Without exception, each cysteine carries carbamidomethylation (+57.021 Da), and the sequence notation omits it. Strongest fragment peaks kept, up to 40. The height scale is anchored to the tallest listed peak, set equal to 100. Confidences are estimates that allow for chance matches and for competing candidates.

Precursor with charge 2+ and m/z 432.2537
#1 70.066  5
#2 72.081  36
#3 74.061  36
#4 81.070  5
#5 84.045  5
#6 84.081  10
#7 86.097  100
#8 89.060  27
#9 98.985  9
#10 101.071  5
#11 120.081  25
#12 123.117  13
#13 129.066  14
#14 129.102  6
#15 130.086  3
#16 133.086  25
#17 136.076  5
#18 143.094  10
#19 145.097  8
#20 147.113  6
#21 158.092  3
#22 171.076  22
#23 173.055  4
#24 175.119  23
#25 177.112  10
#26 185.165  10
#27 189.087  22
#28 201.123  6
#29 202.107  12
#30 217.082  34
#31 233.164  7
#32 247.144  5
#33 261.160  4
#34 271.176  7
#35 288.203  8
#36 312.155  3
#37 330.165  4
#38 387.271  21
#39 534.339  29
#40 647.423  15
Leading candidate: TDLFVLR
Probability correct: 99%
Close rivals: -
Formula: C40H66N10O11; Bond coverage: 5 of 6; Precursor neutral mass: 862.493 Da
Explained peaks: 86.097 -> imm. L/I, 72.081 -> imm. V, 74.061 -> a1+, 217.082 -> b2+, 534.339 -> y4+, 120.081 -> imm. F, 175.119 -> y1+, 189.087 -> a2+, 387.271 -> y3+, 647.423 -> y5+, 288.203 -> y2+, 233.164 -> int. LF-CO, 271.176 -> y2-NH3+, 247.144 -> int. FV, 261.160 -> int. LF, 330.165 -> b3+, 158.092 -> y1-NH3+, 312.155 -> b3-H2O+

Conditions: Digestion was done with trypsin. MS instrument: Q Exactive | fragmentation: HCD.